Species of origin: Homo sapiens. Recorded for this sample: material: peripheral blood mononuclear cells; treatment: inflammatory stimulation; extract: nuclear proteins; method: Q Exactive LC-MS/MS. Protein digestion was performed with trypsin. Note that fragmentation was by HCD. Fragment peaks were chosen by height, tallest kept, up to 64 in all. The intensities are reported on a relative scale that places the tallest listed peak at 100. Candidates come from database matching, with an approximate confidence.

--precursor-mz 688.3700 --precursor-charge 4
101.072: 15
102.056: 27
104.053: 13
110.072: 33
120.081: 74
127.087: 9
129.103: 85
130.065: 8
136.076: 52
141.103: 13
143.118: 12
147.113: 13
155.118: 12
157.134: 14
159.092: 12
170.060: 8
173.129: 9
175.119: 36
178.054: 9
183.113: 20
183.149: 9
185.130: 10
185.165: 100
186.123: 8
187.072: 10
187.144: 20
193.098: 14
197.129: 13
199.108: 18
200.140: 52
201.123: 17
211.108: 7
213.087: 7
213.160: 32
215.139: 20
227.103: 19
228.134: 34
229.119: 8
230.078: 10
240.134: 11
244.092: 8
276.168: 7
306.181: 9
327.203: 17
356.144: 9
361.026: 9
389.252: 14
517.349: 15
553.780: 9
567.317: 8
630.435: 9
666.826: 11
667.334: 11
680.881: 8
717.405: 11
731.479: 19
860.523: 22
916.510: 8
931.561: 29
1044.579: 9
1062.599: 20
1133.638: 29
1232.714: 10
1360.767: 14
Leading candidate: VINLNDNTFTEKGAVAMAETLKTLR via the M+1 peak - 90%
Modifications: none; Chemical formula: C119H201N33O39S; Matched intensity: 55%; Cleavages seen: 13 of 24; From protein: Ran GTPase-activating protein 1 (RANGAP1, P46060); Organism: Homo sapiens; Neutral mass: 2749.451 Da (M+1 peak)
Annotation: y1 (175.119) | y3 (389.252) | y4 (517.349) | y5 (630.435) | y6 (731.479) | y7 (860.523) | y8 (931.561) | y9 (1062.599) | y10 (1133.638) | y10++ (567.317) | y11 (1232.714) | y13 (1360.767) | y13++ (680.881) | b2 (213.160) | b3 (327.203) | y3-H2O++ (186.123) | y9-H2O (1044.579) | a2 (185.165) | internal-TL-CO (187.144) | internal-TL-H2O (197.129) | internal-IN-CO (200.140) | internal-TL (215.139) | internal-IN (228.134) | internal-ND (230.078) | E immonium (102.056) | M immonium (104.053) | F immonium (120.081)